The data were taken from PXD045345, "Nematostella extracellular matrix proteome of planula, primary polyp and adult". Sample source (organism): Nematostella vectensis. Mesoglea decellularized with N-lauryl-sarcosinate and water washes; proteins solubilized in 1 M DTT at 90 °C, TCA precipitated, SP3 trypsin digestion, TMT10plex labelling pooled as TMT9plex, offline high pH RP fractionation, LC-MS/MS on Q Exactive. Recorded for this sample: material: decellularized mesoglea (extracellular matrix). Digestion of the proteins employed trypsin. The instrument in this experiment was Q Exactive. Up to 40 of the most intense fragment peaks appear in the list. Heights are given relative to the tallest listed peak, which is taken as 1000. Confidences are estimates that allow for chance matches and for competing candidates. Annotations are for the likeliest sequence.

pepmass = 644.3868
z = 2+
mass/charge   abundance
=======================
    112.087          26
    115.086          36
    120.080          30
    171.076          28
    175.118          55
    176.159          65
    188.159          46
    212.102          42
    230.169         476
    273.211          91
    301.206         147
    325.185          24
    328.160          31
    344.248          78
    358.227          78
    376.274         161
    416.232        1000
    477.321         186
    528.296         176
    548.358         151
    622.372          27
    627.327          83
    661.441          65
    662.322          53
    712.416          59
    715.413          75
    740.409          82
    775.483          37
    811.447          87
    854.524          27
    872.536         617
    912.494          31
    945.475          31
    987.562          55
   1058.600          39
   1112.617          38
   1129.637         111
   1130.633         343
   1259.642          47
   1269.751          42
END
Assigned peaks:
416.232	b(2)
872.536	y(6)
230.169	intact tag
477.321	y(2)
376.274	y(1)
548.358	y(3)
301.206	b(1)
273.211	a(1)
811.447	b(6)
627.327	b(4)
740.409	b(5)
661.441	y(4)
712.416	a(5)
987.562	y(7)
212.102	int. PN
775.483	y(5)
912.494	b(7)
854.524	y(6)-H2O
325.185	int. PNL
Peptide: [TMT6plex]-ADPNLATK[TMT6plex]
Confidence: 0.99
Modifications: a TMT 6/10/11-plex tag on the N-terminus and a TMT 6/10/11-plex tag on K8 | Precursor mass error: -0.7 ppm | Backbone bonds with an ion: 7 of 7 | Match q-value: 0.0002 | Taxon: Nematostella vectensis | Precursor neutral mass: 1286.759 Da | Stretches of unproven order: none